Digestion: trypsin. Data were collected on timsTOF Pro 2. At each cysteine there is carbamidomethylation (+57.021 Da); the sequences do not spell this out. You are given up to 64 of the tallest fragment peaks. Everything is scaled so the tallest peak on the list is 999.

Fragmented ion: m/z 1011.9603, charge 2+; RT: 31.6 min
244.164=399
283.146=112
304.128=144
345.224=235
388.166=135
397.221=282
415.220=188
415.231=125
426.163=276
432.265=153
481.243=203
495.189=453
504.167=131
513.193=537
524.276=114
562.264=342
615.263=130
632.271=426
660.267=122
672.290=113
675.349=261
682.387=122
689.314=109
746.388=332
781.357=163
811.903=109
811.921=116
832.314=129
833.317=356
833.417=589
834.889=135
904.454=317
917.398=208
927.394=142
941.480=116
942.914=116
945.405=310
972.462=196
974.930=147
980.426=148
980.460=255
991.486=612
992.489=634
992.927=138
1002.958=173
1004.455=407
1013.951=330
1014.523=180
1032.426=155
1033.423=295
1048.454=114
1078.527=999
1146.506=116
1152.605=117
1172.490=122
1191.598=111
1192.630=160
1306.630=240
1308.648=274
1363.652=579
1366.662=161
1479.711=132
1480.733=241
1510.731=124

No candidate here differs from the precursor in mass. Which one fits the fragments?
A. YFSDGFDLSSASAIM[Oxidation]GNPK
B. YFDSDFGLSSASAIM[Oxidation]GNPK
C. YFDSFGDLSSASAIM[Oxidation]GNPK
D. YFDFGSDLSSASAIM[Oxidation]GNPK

C, YFDSFGDLSSASAIM[Oxidation]GNPK.

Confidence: firm
What each peak is:
* 244.164 = y2
* 415.231 = y4
* 562.264 = y5
* 675.349 = y6
* 746.388 = y7
* 833.417 = y8
* 904.454 = y9
* 991.486 = y10
* 1078.527 = y11
* 1191.598 = y12
* 1306.630 = y13
* 1363.652 = y14
* 1510.731 = y15
* 426.163 = b3
* 513.193 = b4
* 660.267 = b5
* 832.314 = b7
* 945.405 = b8
* 1032.426 = b9
* 397.221 = y4-H2O
* 682.387 = y7-CH4SO
* 1014.523 = y11-CH4SO
* 495.189 = b4-H2O
* 927.394 = b8-H2O
* 1172.490 = b11-H2O
* 283.146 = a2
* 632.271 = a5
* 917.398 = a8
* 1002.958 = precursor-H2O++
* 992.489 = y10 isotope